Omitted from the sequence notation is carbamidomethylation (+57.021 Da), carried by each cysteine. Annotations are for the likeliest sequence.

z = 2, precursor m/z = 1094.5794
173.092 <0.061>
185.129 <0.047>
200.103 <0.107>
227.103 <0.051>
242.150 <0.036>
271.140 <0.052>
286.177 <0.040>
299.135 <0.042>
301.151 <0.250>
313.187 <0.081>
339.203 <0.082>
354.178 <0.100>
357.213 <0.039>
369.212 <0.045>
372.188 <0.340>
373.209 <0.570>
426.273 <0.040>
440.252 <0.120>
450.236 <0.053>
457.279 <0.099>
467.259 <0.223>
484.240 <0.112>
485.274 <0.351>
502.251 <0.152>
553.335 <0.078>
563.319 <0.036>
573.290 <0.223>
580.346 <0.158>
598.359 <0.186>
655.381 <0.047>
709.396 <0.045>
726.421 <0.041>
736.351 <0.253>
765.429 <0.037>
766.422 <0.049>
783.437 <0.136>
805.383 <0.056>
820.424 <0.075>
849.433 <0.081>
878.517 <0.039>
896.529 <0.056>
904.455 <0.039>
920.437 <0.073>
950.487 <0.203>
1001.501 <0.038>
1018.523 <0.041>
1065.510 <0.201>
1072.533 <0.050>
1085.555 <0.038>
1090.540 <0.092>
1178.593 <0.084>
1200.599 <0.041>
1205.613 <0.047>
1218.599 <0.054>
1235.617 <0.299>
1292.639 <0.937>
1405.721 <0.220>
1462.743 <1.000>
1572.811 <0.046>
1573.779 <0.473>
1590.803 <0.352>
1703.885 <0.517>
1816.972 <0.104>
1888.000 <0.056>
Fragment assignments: {"1462.743": "y14", "1292.639": "y12", "373.209": "y3", "1703.885": "y16", "1573.779": "y15-NH3", "1590.803": "y15", "485.274": "b5", "372.188": "b4", "1235.617": "y11", "736.351": "y6", "301.151": "b3", "573.290": "y5", "467.259": "b5-H2O", "1405.721": "y13", "950.487": "y8", "1065.510": "y9", "598.359": "b6", "580.346": "b6-H2O", "502.251": "y4", "783.437": "b8", "484.240": "y4-H2O", "200.103": "int. AQ", "1816.972": "y17", "354.178": "b4-H2O", "457.279": "a5", "1178.593": "y10", "313.187": "int. QAL", "849.433": "y7", "173.092": "b2", "1888.000": "y18", "896.529": "b9", "1218.599": "y11-NH3", "271.140": "int. AQA", "227.103": "int. EP", "185.129": "int. AL", "726.421": "b7", "426.273": "int. QALL", "878.517": "b9-H2O", "765.429": "b8-H2O", "242.150": "int. LQ"}
Top hit: TAQALLQGLGGLDTLYAEPEK [99%]
PTMs: none
Molecular formula: C97H158N24O33
Precursor mass error: +0.9 ppm
Explained intensity: 86%
Protein's organism: Enterobacter cloacae
Observed mass: 2187.144 Da

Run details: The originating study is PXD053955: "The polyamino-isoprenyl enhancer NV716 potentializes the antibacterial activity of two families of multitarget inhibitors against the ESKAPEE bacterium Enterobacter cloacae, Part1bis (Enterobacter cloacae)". Sample organism: Enterobacter cloacae. Experimental condition: strain: ATCC 23355; material: cell lysate; extract: streptavidin enrichment of click-labelled proteins. For digestion, trypsin was used. The measurements were made on Q Exactive Plus. Fragments with a clear isotope pattern were recalculated as singly charged ions.